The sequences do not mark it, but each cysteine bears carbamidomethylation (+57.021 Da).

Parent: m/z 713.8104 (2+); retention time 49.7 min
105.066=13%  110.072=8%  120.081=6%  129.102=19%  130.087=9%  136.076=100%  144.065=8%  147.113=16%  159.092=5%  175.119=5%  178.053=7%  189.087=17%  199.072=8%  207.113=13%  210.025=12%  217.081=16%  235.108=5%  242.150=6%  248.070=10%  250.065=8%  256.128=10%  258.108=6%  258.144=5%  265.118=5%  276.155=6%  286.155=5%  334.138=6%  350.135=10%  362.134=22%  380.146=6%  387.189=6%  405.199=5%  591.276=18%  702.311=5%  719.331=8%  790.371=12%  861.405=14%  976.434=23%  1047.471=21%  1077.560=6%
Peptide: DTYADAAQWEEK
Posterior probability: 0.99
Lower-ranked matches: none found
Mods: none
Molecular formula: C62H87N15O24
Calculated mass: 1425.6048 Da
Share of listed intensity explained: 77%
Bond coverage: 10 of 11
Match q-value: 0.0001
Stretches of unproven order: D1-T2
Fragment ions:
* 136.076 = Imm-Y
* 976.434 = y8
* 362.134 = b3-H2O
* 1047.471 = y9
* 129.102 = y1-H2O
* 591.276 = y4
* 189.087 = a2
* 147.113 = y1
* 217.081 = b2
* 861.405 = y7
* 207.113 = int YA-CO
* 790.371 = y6
* 350.135 = int YAD
* 130.087 = y1-NH3
* 719.331 = y5
* 199.072 = b2-H2O
* 380.146 = b3
* 258.108 = int ADA
* 276.155 = y2
* 387.189 = y3-H2O
* 258.144 = y2-H2O
* 405.199 = y3
* 702.311 = y5-NH3
* 265.118 = int TY
* 159.092 = Imm-W
* 235.108 = int YA

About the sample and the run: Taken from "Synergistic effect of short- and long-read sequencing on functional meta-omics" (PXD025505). The study compares short-read, long-read and hybrid metagenomic assemblies for gene and protein prediction. For one human fecal sample from a healthy volunteer, metatranscriptomic and metaproteomic data were used to check the metagenome-based protein predictions. The single metaproteomic run is searched against the predicted protein databases. Sample conditions: organism: human gut metagenome; material: feces; clinical group: healthy; extract: protein fraction from sequential DNA/RNA/protein extraction, in-gel tryptic digest. Digestion enzyme: trypsin. Spectrometer: Q Exactive HF.